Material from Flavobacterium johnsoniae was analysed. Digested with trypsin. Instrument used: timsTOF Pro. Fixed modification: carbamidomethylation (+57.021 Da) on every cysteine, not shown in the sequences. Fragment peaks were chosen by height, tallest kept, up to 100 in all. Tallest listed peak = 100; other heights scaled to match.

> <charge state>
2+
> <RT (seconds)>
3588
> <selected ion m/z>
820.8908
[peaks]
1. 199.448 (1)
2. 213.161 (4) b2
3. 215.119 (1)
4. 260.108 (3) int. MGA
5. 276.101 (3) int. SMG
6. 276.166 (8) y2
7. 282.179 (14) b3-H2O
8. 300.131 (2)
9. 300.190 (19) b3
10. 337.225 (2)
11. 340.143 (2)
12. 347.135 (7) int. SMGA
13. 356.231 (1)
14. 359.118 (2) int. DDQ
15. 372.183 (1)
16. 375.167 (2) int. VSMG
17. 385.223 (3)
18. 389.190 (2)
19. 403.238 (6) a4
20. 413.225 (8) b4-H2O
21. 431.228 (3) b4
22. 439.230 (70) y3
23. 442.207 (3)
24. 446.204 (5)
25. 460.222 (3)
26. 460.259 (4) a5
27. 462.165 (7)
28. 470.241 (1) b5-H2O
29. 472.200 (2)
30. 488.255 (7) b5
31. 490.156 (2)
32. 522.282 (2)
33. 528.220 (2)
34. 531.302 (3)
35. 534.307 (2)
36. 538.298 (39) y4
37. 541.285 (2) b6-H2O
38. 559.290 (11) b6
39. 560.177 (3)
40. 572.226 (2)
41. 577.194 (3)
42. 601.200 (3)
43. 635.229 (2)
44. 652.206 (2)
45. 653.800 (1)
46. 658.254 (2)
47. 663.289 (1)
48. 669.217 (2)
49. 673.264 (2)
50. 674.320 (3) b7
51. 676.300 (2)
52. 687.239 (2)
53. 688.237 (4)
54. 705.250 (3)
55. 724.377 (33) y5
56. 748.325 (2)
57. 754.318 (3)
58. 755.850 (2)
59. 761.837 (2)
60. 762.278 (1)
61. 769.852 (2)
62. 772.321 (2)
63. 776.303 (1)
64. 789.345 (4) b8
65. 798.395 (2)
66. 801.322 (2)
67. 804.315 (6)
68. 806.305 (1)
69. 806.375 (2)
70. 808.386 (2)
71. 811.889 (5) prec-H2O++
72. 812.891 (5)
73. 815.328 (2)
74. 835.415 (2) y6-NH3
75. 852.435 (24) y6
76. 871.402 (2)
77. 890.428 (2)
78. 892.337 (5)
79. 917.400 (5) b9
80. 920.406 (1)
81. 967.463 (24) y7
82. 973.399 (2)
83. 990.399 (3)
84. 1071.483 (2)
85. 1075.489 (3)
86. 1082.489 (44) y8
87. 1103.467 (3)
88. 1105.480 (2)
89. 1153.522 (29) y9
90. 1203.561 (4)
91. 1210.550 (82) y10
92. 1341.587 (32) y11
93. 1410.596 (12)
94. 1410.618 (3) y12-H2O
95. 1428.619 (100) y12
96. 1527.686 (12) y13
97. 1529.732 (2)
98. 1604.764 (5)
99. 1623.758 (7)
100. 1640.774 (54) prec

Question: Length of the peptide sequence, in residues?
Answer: 14 residues in total.

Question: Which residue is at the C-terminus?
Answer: R, arginine.

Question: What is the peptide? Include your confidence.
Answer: IVSMGADDQWVYTR
Estimated confidence: 99%

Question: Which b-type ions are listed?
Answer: b2, b3, b4, b5, b6, b7, b8 and b9.

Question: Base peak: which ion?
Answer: The m/z 1428.619 peak is y12, meaning the last 12 residues (SMGADDQWVYTR), charge 1+.